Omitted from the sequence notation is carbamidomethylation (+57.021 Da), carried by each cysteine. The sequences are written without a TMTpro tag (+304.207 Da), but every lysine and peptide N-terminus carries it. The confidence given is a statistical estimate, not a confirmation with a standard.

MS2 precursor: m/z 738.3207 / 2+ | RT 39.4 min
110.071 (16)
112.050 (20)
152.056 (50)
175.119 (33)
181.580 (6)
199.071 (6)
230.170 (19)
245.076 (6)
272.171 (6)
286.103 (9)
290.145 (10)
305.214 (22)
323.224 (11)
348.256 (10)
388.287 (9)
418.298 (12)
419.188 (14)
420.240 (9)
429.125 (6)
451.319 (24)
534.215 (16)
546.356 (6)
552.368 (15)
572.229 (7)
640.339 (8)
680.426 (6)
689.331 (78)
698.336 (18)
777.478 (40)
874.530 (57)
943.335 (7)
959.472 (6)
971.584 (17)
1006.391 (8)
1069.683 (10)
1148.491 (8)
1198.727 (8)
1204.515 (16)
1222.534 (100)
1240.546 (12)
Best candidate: LQNS[Phospho]DDEDR
ID confidence: 0.99
Mods: phosphorylation on S4 | Monoisotopic mass: 1474.6262 Da | Error: +0.5 ppm | Matched intensity: 27% | Protein's organism: Mus musculus | Precursor neutral mass: 1474.627 Da | Order not shown by the fragments: N3-D5
Identified fragments: 175.119 y1; 290.145 y2; 419.188 y3; 534.215 y4; 418.298 b1; 546.356 b2; 959.472 b6-H3PO4; 689.331 p-H3PO4 2+; 305.214 cleaved tag

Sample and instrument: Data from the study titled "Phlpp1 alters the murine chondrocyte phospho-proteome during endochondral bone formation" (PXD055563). Species: Mus musculus. The sample: material: chondrocytes; extract: phosphopeptide enriched (Fe-NTA); fraction: 05. The proteins had been digested by trypsin. The spectra were recorded on Orbitrap Fusion Lumos.